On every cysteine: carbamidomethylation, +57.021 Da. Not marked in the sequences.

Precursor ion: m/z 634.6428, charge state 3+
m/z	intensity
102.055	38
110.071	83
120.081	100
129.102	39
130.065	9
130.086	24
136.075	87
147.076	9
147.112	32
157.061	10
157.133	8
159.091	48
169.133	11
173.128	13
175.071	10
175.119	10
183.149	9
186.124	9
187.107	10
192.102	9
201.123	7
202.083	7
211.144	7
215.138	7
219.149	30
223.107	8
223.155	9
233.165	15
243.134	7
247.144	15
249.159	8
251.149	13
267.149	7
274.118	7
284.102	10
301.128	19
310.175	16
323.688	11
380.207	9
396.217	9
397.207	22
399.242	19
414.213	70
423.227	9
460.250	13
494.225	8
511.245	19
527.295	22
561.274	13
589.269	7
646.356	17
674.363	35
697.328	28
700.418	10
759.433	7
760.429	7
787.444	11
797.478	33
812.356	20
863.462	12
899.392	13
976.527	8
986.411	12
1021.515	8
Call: IYHIFLESSDWNSYK (0.99)
Modified residues: none; Formula: C90H124N20O26; Matched intensity: 68%; Backbone bonds with an ion: 12 of 14; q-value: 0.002; Protein: Sorting nexin-4 (DASC09_025840, A0AAV5QKL2); Position in protein: 199-213; Order taken from the database: I1-H3
Interpreted peaks: immonium E at 102.055, immonium H at 110.071, immonium F at 120.081, y(1)-18 at 129.102, y(1)-17 at 130.086, immonium Y at 136.075, y(2)-17^2 at 147.076, y(1) at 147.112, internal SS-18 at 157.061, immonium W at 159.091, internal SS at 175.071, internal NS at 202.083, internal LE-28 at 215.138, internal HI-28 at 223.155, internal LE at 243.134, a(2) at 249.159, internal HI at 251.149, internal YH at 301.128, y(2) at 310.175, y(3) at 397.207, b(3) at 414.213, y(4)-17 at 494.225, y(4) at 511.245, b(4) at 527.295, b(5) at 674.363, y(5) at 697.328, b(6) at 787.444, y(6) at 812.356, y(7) at 899.392, y(8) at 986.411

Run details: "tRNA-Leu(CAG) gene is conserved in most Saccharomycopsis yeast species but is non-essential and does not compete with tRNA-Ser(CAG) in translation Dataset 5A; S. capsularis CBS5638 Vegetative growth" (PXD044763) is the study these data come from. Species: Saccharomycopsis capsularis. Conditions of this sample: strain: CBS5638; material: cells; time: 3 days (vegetative growth); medium: YPD agar. Digest: trypsin. Instrument: Q Exactive; fragmentation: HCD.